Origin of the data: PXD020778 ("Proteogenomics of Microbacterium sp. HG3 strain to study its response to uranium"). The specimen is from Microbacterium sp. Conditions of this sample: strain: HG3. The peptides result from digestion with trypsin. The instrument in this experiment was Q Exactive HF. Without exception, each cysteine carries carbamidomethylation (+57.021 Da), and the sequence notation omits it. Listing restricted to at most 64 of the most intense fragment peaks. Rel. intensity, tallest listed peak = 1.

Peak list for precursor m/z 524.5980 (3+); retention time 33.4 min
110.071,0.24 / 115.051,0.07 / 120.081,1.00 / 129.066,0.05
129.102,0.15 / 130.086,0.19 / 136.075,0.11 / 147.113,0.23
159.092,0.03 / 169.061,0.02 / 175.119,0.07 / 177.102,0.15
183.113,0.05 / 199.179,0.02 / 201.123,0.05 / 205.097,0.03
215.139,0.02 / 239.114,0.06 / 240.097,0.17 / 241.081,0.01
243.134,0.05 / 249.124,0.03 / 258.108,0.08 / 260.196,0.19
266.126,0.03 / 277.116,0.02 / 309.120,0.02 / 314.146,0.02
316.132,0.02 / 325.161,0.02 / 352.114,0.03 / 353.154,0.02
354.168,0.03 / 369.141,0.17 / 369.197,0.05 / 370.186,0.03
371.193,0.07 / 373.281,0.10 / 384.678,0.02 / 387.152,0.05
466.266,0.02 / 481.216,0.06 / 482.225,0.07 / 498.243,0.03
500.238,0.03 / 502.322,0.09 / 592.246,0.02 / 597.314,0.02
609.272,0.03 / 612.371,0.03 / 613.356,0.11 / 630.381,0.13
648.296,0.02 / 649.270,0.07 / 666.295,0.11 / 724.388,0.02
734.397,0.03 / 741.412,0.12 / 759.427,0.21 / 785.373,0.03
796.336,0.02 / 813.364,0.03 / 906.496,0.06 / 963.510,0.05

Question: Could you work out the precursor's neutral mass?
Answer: 1570.772 Da, obtained as 3 × (m/z − 1.00728).

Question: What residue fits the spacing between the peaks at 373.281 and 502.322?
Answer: The separation is 129.041, consistent with glutamate (E) at residue mass 129.043.

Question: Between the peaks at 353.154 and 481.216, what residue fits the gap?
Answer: The difference is 128.062, which corresponds to glutamine (Q), residue mass 128.059.

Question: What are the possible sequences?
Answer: GGTHQQGFEQELLK, firm

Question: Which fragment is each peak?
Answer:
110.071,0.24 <H immonium> / 115.051,0.07 <b2> / 120.081,1.00 <F immonium> / 129.066,0.05 <?>
129.102,0.15 <y1-H2O> / 130.086,0.19 <y1-NH3> / 136.075,0.11 <?> / 147.113,0.23 <y1>
159.092,0.03 <?> / 169.061,0.02 <?> / 175.119,0.07 <?> / 177.102,0.15 <internal-GF-CO>
183.113,0.05 <?> / 199.179,0.02 <?> / 201.123,0.05 <?> / 205.097,0.03 <internal-GF>
215.139,0.02 <internal-EL-CO> / 239.114,0.06 <internal-TH> / 240.097,0.17 <internal-EQ-H2O> / 241.081,0.01 <?>
243.134,0.05 <internal-EL> / 249.124,0.03 <internal-FE-CO> / 258.108,0.08 <internal-EQ> / 260.196,0.19 <y2>
266.126,0.03 <internal-HQ> / 277.116,0.02 <internal-FE> / 309.120,0.02 <?> / 314.146,0.02 <internal-QQG>
316.132,0.02 <?> / 325.161,0.02 <a4> / 352.114,0.03 <?> / 353.154,0.02 <b4>
354.168,0.03 <?> / 369.141,0.17 <internal-EQE-H2O> / 369.197,0.05 <?> / 370.186,0.03 <?>
371.193,0.07 <internal-QEL> / 373.281,0.10 <y3> / 384.678,0.02 <?> / 387.152,0.05 <internal-EQE>
466.266,0.02 <?> / 481.216,0.06 <b5> / 482.225,0.07 <?> / 498.243,0.03 <?>
500.238,0.03 <internal-EQEL> / 502.322,0.09 <y4> / 592.246,0.02 <b6-NH3> / 597.314,0.02 <?>
609.272,0.03 <b6> / 612.371,0.03 <y5-H2O> / 613.356,0.11 <y5-NH3> / 630.381,0.13 <y5>
648.296,0.02 <?> / 649.270,0.07 <b7-NH3> / 666.295,0.11 <b7> / 724.388,0.02 <?>
734.397,0.03 <?> / 741.412,0.12 <y6-H2O> / 759.427,0.21 <y6> / 785.373,0.03 <a8>
796.336,0.02 <b8-NH3> / 813.364,0.03 <b8> / 906.496,0.06 <y7> / 963.510,0.05 <y8>

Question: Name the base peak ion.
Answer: At m/z 120.081: F immonium, corresponding to the immonium ion of phenylalanine.

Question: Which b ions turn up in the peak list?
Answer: b2, b4, b5, b6, b7 and b8.